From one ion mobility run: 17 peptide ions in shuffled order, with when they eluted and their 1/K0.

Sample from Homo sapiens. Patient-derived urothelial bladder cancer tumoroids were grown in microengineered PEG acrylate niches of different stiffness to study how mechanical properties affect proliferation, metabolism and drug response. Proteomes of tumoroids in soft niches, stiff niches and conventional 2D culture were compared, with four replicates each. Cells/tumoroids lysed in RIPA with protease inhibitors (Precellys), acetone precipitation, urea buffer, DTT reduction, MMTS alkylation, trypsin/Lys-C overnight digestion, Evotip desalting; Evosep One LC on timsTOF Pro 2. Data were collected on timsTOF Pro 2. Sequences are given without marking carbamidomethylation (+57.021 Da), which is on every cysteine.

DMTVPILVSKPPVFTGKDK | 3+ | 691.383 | 32.7 min | 0.939
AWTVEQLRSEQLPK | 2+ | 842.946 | 27.3 min | 1.067
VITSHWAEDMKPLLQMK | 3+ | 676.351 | 32.5 min | 0.927
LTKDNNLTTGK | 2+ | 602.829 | 6.7 min | 0.882
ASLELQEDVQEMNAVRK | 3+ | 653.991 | 27.5 min | 0.849
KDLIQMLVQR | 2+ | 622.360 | 34.5 min | 0.903
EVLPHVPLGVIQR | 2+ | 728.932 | 31.0 min | 0.983
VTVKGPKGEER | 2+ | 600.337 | 5.6 min | 0.868
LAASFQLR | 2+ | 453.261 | 20.8 min | 0.768
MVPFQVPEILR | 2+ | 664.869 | 39.9 min | 0.929
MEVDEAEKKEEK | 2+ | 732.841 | 6.8 min | 0.951
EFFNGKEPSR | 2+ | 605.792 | 12.9 min | 0.898
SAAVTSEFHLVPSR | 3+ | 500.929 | 25.4 min | 0.814
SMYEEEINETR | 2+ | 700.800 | 17.2 min | 0.919
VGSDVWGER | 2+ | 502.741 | 17.0 min | 0.805
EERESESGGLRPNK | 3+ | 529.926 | 5.8 min | 0.789
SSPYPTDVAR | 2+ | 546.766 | 13.8 min | 0.835